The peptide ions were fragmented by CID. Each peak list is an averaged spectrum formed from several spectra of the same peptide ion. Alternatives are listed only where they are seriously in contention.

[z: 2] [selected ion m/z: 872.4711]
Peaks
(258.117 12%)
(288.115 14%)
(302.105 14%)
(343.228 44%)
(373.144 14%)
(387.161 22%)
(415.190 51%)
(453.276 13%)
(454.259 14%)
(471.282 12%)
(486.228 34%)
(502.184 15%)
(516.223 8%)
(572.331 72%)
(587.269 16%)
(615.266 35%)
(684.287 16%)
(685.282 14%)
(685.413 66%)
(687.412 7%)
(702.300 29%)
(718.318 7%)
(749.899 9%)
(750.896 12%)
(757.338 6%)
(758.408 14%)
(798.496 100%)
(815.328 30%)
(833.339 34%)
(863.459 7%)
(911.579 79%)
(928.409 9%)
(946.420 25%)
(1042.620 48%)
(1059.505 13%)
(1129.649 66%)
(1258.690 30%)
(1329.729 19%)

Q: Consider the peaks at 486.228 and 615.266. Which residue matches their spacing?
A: The match is glutamate (E): gap 129.038, residue mass 129.043.

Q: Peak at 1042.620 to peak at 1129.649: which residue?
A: Gap 87.029: serine (S), residue mass 87.032.

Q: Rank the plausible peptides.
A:
1) LDWAESMILITQPVK (99%)

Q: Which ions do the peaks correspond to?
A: 258.117 int(WA) | 288.115 int(AES) | 302.105 int(DW) | 343.228 y3 | 373.144 int(DWA) | 387.161 int(WAE) | 415.190 b3 | 453.276 y4-H2O | 454.259 y4-NH3 | 471.282 y4 | 486.228 b4 | 502.184 int(DWAE) | 572.331 y5 | 587.269 a5 | 615.266 b5 | 684.287 b6-H2O | 685.413 y6 | 702.300 b6 | 749.899 y13-NH3++ | 758.408 y13++ | 798.496 y7 | 815.328 b7-H2O | 833.339 b7 | 863.459 p-H2O++ | 911.579 y8 | 928.409 b8-H2O | 946.420 b8 | 1042.620 y9 | 1059.505 b9 | 1129.649 y10 | 1258.690 y11 | 1329.729 y12

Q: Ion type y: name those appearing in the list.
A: y3, y4, y5, y6, y7, y8, y9, y10, y11, y12 and y13.

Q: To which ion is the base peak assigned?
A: m/z 798.496: y7, the last 7 residues (LITQPVK), charge 1+.

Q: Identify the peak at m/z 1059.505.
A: m/z: 1059.505 | Ion: b9 | Description: the first 9 residues (LDWAESMIL), charge 1+